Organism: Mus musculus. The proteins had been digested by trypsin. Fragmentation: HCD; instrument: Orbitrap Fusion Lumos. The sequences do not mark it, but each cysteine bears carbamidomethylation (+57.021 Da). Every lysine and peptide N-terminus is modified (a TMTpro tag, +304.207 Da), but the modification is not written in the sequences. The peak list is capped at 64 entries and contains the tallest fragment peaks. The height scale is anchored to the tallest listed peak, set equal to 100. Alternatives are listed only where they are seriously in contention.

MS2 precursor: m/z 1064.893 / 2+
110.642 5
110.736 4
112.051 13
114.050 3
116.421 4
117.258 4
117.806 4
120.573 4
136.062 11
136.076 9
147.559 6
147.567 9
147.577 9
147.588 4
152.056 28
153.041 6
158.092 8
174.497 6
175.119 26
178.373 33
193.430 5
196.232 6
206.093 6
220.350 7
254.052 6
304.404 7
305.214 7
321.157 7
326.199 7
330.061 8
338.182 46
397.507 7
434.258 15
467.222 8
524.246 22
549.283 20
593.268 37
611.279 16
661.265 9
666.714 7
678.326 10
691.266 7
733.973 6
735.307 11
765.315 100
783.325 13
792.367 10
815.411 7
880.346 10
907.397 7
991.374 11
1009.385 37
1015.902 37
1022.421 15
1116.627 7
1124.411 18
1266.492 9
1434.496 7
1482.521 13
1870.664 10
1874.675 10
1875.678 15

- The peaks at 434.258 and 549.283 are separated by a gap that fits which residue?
  Gap of 115.025 observed, consistent with residue mass 115.027 for aspartate (D).

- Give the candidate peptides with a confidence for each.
  EDENDDEDGDS[Phospho]GEYR - 99%

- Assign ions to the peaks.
  765.315 (y7-H3PO4), 338.182 (y2), 593.268 (y5-H3PO4), 1015.902 (precursor-H3PO4^2+), 1009.385 (y9-H3PO4), 175.119 (y1), 524.246 (y4), 549.283 (b2), 1124.411 (y10-H3PO4), 434.258 (b1), 1022.421 (b6), 1482.521 (y13-H3PO4), 880.346 (y8-H3PO4), 678.326 (b3), 792.367 (b4), 136.076 (Imm-Y), 1266.492 (b8), 158.092 (y1-NH3), 467.222 (y3), 907.397 (b5), 305.214 (whole tag), 321.157 (y2-NH3)